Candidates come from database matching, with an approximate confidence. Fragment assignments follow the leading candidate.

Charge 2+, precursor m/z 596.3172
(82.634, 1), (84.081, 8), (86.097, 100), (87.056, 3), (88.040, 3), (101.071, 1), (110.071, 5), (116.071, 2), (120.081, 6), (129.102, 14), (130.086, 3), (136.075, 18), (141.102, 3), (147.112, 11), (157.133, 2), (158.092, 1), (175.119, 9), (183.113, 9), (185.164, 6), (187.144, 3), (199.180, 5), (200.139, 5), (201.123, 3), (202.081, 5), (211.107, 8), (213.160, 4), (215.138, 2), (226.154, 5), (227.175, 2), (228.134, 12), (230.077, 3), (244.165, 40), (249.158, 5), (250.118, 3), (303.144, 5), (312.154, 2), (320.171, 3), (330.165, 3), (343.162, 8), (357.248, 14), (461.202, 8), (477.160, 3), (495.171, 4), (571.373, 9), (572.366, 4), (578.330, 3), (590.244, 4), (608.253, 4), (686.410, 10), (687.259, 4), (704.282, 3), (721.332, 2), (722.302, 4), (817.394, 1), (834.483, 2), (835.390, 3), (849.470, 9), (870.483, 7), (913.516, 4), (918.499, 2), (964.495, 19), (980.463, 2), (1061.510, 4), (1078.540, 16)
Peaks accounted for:
y1: 147.11
y2: 244.17
y3: 357.25
y5: 571.37
y6: 686.41
y7: 849.47
y8: 964.50
y9: 1078.54
b2: 228.13
b3: 343.16
b6: 722.30
b7: 835.39
y1-H2O: 129.10
y1-NH3: 130.09
y2-H2O: 226.15
y9-NH3: 1061.51
b2-NH3: 211.11
b6-H2O: 704.28
a2: 200.14
internal-TI-CO: 187.14
internal-IL-CO: 199.18
internal-ND-CO: 202.08
internal-TI: 215.14
internal-IL: 227.18
internal-ND: 230.08
internal-DTI-H2O: 312.15
internal-DTI: 330.17
internal-DYDT: 495.17
imm(K-NH3): 84.08
imm(L/I): 86.10
imm(N): 87.06
imm(D): 88.04
imm(Y): 136.08
Hits: {"INDYDTILPK": 0.99}
PTMs: none; Formula: C54H86N12O18; Calculated mass: 1190.6183 Da; Precursor mass error: +1.3 ppm; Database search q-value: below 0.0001; From protein: Uncharacterized protein (A0A7M7TCT7); Position in protein: 257-266; Organism: Nasonia vitripennis; Residues the ladder does not order: none

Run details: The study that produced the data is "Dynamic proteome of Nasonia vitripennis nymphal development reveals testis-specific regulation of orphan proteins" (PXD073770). The origin of the sample is Nasonia vitripennis. Digested with trypsin. Analysis was carried out on Q Exactive HF.